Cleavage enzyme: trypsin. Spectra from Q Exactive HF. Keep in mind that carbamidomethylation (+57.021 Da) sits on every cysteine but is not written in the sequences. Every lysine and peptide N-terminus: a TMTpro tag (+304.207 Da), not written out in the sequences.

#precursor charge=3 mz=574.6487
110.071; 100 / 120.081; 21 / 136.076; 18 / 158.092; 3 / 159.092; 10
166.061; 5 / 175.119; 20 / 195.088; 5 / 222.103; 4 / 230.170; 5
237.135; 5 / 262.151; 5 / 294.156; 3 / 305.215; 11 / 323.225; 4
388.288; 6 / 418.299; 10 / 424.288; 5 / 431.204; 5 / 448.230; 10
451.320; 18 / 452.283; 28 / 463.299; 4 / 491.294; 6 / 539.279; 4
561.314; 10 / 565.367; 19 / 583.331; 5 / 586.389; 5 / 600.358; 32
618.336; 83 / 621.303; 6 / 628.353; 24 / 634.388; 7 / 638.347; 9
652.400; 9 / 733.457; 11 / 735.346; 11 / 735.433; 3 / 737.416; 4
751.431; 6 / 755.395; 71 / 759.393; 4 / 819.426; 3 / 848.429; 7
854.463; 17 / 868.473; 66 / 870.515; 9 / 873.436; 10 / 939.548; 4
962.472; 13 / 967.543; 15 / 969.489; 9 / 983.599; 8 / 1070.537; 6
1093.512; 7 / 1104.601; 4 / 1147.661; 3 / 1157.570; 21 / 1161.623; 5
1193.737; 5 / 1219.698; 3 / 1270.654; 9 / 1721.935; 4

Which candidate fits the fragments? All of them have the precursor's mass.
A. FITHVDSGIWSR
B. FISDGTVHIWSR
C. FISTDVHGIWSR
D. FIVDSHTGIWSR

C; FISTDVHGIWSR.

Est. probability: 0.99
Annotation:
110.071  imm(H)
120.081  imm(F)
158.092  y1-17
159.092  imm(W)
175.119  y1
195.088  internal HG
237.135  internal VH
262.151  y2
294.156  internal VHG
305.215  intact tag
424.288  a1
431.204  y3-17
448.230  y3
452.283  b1
561.314  y4
565.367  b2
618.336  y5
634.388  b3-18
652.400  b3
735.433  b4-18
755.395  y6
854.463  y7
868.473  b5
939.548  a6
967.543  b6
969.489  y8
1070.537  y9
1104.601  b7
1157.570  y10
1161.623  b8
1270.654  y11
1721.935  parent